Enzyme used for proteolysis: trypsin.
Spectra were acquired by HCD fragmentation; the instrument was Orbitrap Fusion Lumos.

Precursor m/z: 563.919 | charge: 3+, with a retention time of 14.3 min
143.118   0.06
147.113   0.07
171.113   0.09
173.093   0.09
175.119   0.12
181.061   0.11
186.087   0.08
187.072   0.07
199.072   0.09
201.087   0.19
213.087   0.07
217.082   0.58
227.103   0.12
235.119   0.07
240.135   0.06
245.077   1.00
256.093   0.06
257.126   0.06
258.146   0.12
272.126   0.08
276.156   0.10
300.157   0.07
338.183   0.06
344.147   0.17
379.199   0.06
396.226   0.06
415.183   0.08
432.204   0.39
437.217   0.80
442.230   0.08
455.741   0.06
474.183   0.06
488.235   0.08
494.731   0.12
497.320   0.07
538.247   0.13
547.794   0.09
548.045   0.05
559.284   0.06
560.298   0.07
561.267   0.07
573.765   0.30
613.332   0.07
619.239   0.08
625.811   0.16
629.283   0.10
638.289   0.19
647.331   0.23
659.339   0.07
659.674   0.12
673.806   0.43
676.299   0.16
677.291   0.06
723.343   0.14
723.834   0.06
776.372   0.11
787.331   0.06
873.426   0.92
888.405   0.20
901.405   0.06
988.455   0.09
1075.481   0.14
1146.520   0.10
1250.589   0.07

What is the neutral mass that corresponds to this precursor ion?
Neutral mass = 3 × (m/z − 1.00728) = 1688.735 Da.

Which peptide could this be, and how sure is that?
DEVAEASDPESKPC(cam)R
Match confidence: very strong, 99%

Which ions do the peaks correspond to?
143.12,VA-CO internal
171.11,VA internal
173.09,AE-CO internal
175.12,y1
201.09,AE internal
213.09,DP internal
217.08,a2
227.10,PE internal
245.08,b2
272.13,AEA internal
300.16,EVA internal
344.15,b3
415.18,b4
432.20,y3
437.22,y7^2+
442.23,PESK internal
494.73,y8^2+
538.25,y9^2+
560.30,y4
573.77,y10^2+
629.28,y11-H2O^2+
638.29,y11^2+
647.33,y5
673.81,y12^2+
723.34,y13^2+
776.37,y6
873.43,y7
988.46,y8
1075.48,y9
1146.52,y10

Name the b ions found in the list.
b2, b3 and b4.